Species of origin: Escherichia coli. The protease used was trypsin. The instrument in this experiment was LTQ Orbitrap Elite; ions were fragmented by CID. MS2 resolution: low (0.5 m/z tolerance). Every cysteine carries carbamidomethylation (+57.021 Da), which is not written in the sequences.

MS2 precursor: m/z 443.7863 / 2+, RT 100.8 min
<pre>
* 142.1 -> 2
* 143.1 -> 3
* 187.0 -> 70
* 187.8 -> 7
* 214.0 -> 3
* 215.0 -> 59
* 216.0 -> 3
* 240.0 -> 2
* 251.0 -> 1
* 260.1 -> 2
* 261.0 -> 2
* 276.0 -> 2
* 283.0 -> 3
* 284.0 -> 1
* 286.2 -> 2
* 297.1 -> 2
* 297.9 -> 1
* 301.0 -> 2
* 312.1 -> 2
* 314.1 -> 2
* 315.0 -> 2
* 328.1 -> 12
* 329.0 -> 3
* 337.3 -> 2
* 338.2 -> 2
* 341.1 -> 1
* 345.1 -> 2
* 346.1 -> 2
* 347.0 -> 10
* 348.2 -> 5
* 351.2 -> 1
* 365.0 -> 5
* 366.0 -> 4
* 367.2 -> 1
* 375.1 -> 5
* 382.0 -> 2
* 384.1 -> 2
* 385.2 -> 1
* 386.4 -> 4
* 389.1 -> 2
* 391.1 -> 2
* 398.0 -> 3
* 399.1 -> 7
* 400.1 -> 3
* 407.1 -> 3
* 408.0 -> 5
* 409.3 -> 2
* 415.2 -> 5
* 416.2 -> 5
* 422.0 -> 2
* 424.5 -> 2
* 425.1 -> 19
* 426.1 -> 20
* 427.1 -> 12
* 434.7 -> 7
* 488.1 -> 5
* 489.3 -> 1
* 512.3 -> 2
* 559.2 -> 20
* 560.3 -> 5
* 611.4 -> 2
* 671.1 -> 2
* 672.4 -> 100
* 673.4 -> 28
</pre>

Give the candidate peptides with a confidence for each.
TLLALVEK (85%); or TLLAVEIK (10%)

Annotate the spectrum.
a2 (187.0), b2 (215.0), y2 (276.0), b3 (328.1), y3 (375.1), b4 (399.1), prec-H2O++ (434.7), y4 (488.1), y4 iso1 (489.3), y5 (559.2), y5 iso1 (560.3), y6 (672.4), y6 iso1 (673.4)

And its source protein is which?
Ribonuclease D (rnd, P09155), residues 274 to 281.

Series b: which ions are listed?
b2, b3 and b4.

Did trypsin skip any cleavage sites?
None.

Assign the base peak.
m/z 672.4 is due to y6, that is, the last 6 residues (LALVEK), charge 1+.